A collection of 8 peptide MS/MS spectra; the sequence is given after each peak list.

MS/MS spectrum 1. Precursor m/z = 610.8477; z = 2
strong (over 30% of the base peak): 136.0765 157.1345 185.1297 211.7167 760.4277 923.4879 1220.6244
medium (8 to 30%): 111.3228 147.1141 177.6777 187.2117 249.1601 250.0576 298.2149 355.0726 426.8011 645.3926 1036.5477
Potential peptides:
1) LALYDINASIK (confident)
Explained peaks: 147.1141 is y(1) | 645.3926 is y(6) | 760.4277 is y(7) | 923.4879 is y(8) | 185.1297 is b(2) | 298.2149 is b(3) | 157.1345 is a(2) | 136.0765 is immonium Y

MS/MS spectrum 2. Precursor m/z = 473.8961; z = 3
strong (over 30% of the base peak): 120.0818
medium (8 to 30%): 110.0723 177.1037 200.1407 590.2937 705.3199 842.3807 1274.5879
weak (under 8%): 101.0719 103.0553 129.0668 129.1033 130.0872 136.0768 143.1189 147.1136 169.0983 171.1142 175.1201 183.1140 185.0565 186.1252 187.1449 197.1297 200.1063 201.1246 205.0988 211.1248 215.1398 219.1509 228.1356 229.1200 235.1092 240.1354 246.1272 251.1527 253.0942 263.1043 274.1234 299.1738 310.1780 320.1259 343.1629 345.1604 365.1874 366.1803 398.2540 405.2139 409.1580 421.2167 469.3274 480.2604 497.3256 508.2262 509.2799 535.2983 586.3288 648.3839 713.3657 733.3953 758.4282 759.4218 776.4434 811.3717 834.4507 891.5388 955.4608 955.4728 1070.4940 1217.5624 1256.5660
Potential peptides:
1) VC[+71.0371]AYAQGFAQYK (fairly confident)
Explained peaks: 147.1136 is y(1) | 310.1780 is y(2) | 509.2799 is y(4) | 713.3657 is y(6) | 421.2167 is y(7)^2+ | 274.1234 is b(2) | 345.1604 is b(3) | 508.2262 is b(4) | 129.1033 is y(1)-H2O | 130.0872 is y(1)-NH3 | 246.1272 is a(2) | 409.1580 is internal C[+71.0371]AY | 101.0719 is immonium Q | 120.0818 is immonium F | 136.0768 is immonium Y

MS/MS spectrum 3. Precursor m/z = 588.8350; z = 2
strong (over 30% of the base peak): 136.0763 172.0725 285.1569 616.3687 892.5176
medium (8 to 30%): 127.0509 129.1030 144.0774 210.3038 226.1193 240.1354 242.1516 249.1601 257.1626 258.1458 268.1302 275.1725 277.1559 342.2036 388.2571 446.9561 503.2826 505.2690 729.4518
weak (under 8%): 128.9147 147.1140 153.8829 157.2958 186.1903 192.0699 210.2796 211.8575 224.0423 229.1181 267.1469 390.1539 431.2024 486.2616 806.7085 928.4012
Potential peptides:
1) NGIYIIDLQK (confident)
Explained peaks: 147.1140 is y(1) | 275.1725 is y(2) | 388.2571 is y(3) | 503.2826 is y(4) | 616.3687 is y(5) | 729.4518 is y(6) | 892.5176 is y(7) | 172.0725 is b(2) | 285.1569 is b(3) | 129.1030 is y(1)-H2O | 258.1458 is y(2)-NH3 | 486.2616 is y(4)-NH3 | 267.1469 is b(3)-H2O | 268.1302 is b(3)-NH3 | 144.0774 is a(2) | 257.1626 is a(3) | 229.1181 is internal ID | 242.1516 is internal LQ | 249.1601 is internal IY-CO | 277.1559 is internal IY | 342.2036 is internal IID | 505.2690 is internal YIID | 136.0763 is immonium Y

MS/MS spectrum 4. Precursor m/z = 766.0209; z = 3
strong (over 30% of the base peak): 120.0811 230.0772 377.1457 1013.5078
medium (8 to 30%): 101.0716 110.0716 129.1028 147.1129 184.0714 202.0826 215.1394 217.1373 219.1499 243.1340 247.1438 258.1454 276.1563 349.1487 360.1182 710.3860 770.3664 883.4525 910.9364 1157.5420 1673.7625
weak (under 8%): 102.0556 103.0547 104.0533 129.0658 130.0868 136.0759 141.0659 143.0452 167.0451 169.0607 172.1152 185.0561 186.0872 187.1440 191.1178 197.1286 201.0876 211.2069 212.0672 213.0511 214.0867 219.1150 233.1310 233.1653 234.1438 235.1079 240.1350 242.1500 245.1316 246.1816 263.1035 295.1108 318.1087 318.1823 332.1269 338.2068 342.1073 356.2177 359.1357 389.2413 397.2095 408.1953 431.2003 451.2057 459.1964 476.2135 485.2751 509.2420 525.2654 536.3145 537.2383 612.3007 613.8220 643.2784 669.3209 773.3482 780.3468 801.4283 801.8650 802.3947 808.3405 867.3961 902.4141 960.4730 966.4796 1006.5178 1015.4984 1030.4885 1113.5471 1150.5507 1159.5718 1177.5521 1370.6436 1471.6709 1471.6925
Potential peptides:
1) NDFVFAMTGYHPDHQFLEK (confident)
Explained peaks: 147.1129 is y(1) | 276.1563 is y(2) | 389.2413 is y(3) | 536.3145 is y(4) | 801.4283 is y(6) | 1013.5078 is y(8) | 1150.5507 is y(9) | 1370.6436 is y(11) | 1471.6925 is y(12) | 801.8650 is y(13)^2+ | 1673.7625 is y(14) | 910.9364 is y(15)^2+ | 960.4730 is y(16)^2+ | 230.0772 is b(2) | 377.1457 is b(3) | 476.2135 is b(4) | 129.1028 is y(1)-H2O | 130.0868 is y(1)-NH3 | 258.1454 is y(2)-H2O | 902.4141 is y(15)-NH3^2+ | 212.0672 is b(2)-H2O | 213.0511 is b(2)-NH3 | 359.1357 is b(3)-H2O | 360.1182 is b(3)-NH3 | 459.1964 is b(4)-NH3 | 808.3405 is b(7)-NH3 | 202.0826 is a(2) | 349.1487 is a(3) | 191.1178 is internal FA-CO | 215.1394 is internal LE-CO | 219.1150 is internal FA | 219.1499 is internal FV-CO | 235.1079 is internal DF-CO | 243.1340 is internal LE | 247.1438 is internal FV | 263.1035 is internal DF | 318.1823 is internal VFA | 509.2420 is internal DFVF | 101.0716 is immonium Q | 102.0556 is immonium E | 104.0533 is immonium M | 110.0716 is immonium H | 120.0811 is immonium F | 136.0759 is immonium Y

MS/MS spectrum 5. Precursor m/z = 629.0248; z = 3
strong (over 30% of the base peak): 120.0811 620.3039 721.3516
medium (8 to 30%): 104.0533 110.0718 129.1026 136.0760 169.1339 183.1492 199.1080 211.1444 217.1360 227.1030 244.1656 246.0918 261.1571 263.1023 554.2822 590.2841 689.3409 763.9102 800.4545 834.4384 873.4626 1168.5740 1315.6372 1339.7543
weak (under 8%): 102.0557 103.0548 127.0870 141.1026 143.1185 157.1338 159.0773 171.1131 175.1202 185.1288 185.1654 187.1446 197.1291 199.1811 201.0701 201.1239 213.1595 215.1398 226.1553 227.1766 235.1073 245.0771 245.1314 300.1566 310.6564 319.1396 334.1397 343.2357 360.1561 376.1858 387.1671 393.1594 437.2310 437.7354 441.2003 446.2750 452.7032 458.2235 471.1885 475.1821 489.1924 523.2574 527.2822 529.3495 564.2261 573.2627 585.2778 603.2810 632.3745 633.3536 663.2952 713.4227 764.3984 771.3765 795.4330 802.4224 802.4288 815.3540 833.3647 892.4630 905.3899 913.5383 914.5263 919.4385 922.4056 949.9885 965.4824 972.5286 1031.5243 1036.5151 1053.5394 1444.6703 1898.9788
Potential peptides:
1) RNSSPFLAVLSAEGIVPK (fairly confident)
Explained peaks: 244.1656 is y(2) | 343.2357 is y(3) | 713.4227 is y(7) | 800.4545 is y(8) | 913.5383 is y(9) | 689.3409 is b(6) | 802.4224 is b(7) | 873.4626 is b(8) | 437.2310 is b(8)^2+ | 972.5286 is b(9) | 129.1026 is y(1)-H2O | 226.1553 is y(2)-H2O | 300.1566 is internal EGI | 102.0557 is immonium E | 120.0811 is immonium F

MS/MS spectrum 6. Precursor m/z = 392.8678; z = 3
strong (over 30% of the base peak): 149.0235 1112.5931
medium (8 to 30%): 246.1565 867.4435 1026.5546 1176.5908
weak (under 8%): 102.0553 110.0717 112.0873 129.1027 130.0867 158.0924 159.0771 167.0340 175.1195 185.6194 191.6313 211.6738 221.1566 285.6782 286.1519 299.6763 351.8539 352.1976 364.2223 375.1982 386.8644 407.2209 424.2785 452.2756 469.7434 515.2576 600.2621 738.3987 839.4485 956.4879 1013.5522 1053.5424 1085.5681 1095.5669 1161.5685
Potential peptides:
1) RGRVEGM(+15.99)EAR (fairly confident)
Explained peaks: 175.1195 is y(1) | 246.1565 is y(2) | 375.1982 is y(3) | 185.6194 is b(3)^2+ | 299.6763 is b(5)^2+ | 158.0924 is y(1)-NH3 | 515.2576 is y(5)-CH4SO | 956.4879 is y(9)-CH4SO | 452.2756 is b(4)-NH3 | 738.3987 is b(7)-CH4SO | 867.4435 is b(8)-CH4SO | 386.8644 is precursor-H2O^3+ | 1176.5908 is precursor | 102.0553 is immonium E | 112.0873 is immonium R-NH3

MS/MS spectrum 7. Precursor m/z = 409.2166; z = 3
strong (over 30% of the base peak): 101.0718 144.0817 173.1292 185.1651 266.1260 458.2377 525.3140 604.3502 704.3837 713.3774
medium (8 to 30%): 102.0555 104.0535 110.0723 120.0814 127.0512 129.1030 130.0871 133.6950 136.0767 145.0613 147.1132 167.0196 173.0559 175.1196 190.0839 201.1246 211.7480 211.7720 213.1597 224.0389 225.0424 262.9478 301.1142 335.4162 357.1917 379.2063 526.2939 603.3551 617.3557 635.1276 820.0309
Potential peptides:
1) DGQIVGMGAHLK (fairly confident)
Explained peaks: 147.1132 is y(1) | 525.3140 is y(5) | 713.3774 is y(7) | 357.1917 is y(7)^2+ | 173.0559 is b(2) | 301.1142 is b(3) | 129.1030 is y(1)-H2O | 130.0871 is y(1)-NH3 | 145.0613 is a(2) | 266.1260 is internal GAH | 379.2063 is internal GAHL | 101.0718 is immonium Q | 104.0535 is immonium M | 110.0723 is immonium H

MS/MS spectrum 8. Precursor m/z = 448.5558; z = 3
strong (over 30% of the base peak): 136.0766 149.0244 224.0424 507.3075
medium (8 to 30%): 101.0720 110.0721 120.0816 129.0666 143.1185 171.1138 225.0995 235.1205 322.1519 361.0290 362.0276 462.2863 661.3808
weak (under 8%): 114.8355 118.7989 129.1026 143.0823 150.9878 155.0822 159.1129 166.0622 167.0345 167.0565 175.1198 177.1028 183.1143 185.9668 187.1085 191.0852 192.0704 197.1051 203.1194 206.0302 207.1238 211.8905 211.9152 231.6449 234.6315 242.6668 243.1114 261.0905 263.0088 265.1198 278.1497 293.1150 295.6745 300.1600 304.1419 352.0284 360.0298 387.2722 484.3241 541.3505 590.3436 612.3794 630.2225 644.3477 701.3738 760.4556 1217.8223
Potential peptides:
1) GFSHC[+71.0371]EAGPLVR (fairly confident)
Explained peaks: 175.1198 is y(1) | 387.2722 is y(3) | 484.3241 is y(4) | 242.6668 is y(4)^2+ | 541.3505 is y(5) | 612.3794 is y(6) | 293.1150 is b(5)-H2O^2+ | 177.1028 is a(2) | 110.0721 is immonium H | 120.0816 is immonium F

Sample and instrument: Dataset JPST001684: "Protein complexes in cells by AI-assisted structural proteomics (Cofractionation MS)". The sample was prepared from Bacillus subtilis subsp. subtilis str. 168. Proteins were cut into peptides with trypsin. The instrument was Q Exactive.